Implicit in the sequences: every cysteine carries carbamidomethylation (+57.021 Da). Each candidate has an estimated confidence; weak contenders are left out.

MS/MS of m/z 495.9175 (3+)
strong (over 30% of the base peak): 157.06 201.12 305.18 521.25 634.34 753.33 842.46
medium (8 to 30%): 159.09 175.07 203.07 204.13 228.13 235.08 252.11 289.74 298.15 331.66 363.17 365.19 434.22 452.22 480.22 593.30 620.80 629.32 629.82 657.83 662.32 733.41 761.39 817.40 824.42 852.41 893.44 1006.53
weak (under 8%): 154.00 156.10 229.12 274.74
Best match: DLNHICVISETGK
Match confidence: almost certain, 99%
Modified residues: only the fixed ones
Molecular formula: C62H104N18O22S
Theoretical neutral mass: 1484.7293 Da
Intensity explained: 69%
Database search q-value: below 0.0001
Precursor neutral mass: 1484.731 Da
Residues the ladder does not order: D1-L2, N3-H4, G12-K13
Marked peaks:
a2: 201.12
y2: 204.13
b2: 229.12
NH internal: 252.11
y3: 305.18
LNH internal: 365.19
y4: 434.22
a4: 452.22
b4: 480.22
y5: 521.25
b5: 593.30
y11-NH3 2+: 620.80
y11 2+: 629.32
y6: 634.34
y7: 733.41
b6: 753.33
b7: 852.41
y8: 893.44
y9: 1006.53

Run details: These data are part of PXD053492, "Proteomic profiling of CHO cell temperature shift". Source species: Cricetulus griseus. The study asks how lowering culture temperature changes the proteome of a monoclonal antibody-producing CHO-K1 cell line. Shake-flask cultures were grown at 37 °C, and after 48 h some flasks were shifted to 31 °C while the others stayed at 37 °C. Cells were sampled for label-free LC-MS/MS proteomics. Recorded for this sample: strain: CHO-K1 (monoclonal antibody producing); material: cells; medium: SFM-II; treatment: temperature shift to 31 °C. The peptides result from digestion with trypsin. Measured on Orbitrap Eclipse (HCD).